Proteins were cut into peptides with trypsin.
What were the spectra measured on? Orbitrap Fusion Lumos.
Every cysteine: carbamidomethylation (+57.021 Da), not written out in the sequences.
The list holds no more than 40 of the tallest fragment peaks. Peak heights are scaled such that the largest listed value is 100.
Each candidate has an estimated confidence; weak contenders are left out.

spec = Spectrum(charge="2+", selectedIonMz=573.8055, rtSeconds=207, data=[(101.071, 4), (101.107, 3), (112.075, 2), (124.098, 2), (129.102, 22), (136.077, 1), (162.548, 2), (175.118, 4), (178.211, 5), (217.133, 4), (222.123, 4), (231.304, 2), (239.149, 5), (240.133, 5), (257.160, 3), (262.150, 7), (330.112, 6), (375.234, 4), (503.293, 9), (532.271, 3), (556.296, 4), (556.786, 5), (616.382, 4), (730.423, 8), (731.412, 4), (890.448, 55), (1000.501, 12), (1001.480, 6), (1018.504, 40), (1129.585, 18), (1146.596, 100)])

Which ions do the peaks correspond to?
mz,ion
175.118,y1
262.150,y2
375.234,y3
503.293,y4
616.382,y5
730.423,y6
890.448,y7
1018.504,y8
257.160,b2
1000.501,y8-H2O
1001.480,y8-NH3
239.149,b2-H2O
240.133,b2-NH3
101.107,a1
1146.596,parent
101.071,immonium Q

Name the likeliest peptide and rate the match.
KQCNIQISR
Confidence: secure, 99%

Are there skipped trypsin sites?
1 (after K1).

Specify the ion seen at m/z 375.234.
m/z 375.234 corresponds to y3, i.e. the last 3 residues (ISR), charge 1+.

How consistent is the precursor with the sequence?
With a calculated m/z of 573.8060, the error comes to -0.9 ppm.

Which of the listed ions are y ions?
y1, y2, y3, y4, y5, y6, y7 and y8.